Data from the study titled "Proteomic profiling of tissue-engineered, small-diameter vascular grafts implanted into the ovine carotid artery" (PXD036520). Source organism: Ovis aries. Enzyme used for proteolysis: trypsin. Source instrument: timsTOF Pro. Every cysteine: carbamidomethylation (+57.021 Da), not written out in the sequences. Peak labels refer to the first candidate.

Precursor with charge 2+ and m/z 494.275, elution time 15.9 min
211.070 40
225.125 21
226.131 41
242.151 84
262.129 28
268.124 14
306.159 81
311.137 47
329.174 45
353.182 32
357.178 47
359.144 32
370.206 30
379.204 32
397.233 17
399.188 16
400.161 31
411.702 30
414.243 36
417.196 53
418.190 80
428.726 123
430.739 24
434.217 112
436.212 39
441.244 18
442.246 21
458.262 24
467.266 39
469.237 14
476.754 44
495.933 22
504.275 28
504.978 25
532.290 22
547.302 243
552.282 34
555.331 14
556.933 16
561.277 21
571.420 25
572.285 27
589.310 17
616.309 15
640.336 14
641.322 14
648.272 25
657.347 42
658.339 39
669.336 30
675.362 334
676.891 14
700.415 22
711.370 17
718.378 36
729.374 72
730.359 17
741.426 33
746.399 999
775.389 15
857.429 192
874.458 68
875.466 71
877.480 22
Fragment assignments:
306.16	y2+ +MR
434.22	y3+ +Q
547.30	y4+ +I
675.36	y5+ +Q
746.40	y6+ +A
874.46	y7+ +Q
242.15	b2+ +LQ
441.24	b4+ +AQ
417.20	y3-NH3+
658.34	y5-NH3+
729.37	y6-NH3+
857.43	y7-NH3+
225.13	b2-NH3+
370.21	int. QIQ
875.47	y7+ isotope
Best match: LQAQIQMR (very high, 99%)
Chemical formula: C41H74N14O12S
Calculated monoisotopic mass: 986.5331 Da
Matched intensity: 62%
Precursor neutral mass: 986.535 Da
Order taken from the database: M7-R8